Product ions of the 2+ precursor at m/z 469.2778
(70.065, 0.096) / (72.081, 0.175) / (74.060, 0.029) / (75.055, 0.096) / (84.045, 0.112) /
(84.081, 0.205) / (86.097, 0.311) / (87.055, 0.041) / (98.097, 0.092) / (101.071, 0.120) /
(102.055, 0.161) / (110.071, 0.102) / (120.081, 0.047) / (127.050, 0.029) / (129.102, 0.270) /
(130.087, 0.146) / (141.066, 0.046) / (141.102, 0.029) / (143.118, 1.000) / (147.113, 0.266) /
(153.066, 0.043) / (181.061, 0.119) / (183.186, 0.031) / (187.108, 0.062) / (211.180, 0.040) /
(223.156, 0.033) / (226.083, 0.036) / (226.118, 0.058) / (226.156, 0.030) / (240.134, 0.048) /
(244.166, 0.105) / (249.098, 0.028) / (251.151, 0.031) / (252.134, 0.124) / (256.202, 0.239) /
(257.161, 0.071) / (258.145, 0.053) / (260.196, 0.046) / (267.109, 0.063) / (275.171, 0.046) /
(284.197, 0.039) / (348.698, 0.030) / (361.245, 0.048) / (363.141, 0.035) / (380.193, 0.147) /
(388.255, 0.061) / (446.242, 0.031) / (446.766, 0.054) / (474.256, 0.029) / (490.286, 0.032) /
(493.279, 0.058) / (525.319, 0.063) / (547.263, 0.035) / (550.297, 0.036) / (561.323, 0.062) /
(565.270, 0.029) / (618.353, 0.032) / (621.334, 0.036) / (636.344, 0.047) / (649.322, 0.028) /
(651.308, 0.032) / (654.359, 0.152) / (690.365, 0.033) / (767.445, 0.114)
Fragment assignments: 147.113 [y1] | 275.171 [y2] | 388.255 [y3] | 525.319 [y4] | 654.359 [y5] | 767.445 [y6] | 284.197 [b2] | 550.297 [b4] | 129.102 [y1-H2O] | 130.087 [y1-NH3] | 257.161 [y2-H2O] | 258.145 [y2-NH3] | 636.344 [y5-H2O] | 143.118 [a1] | 256.202 [a2] | 223.156 [int. HI-CO] | 249.098 [int. EH-H2O] | 251.151 [int. HI] | 267.109 [int. EH] | 380.193 [int. LEH] | 493.279 [int. LEHI] | 84.045 [imm E-H2O] | 84.081 [imm K-NH3] | 86.097 [imm L/I] | 101.071 [imm Q] | 102.055 [imm E] | 110.071 [imm H]
Top hit: [+57.0215]-ILEHIQK
How sure: 0.80
Next best: [+57.0215]-LLEHIQK (prob. 0.05)
Precursor neutral mass: 936.541 Da

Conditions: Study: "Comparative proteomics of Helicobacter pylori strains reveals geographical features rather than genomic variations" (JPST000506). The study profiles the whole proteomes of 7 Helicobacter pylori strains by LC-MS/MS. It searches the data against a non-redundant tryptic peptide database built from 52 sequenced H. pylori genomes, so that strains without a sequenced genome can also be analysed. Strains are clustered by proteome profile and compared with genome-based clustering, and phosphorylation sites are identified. The sample: organism: Helicobacter pylori. The proteins had been digested by trypsin.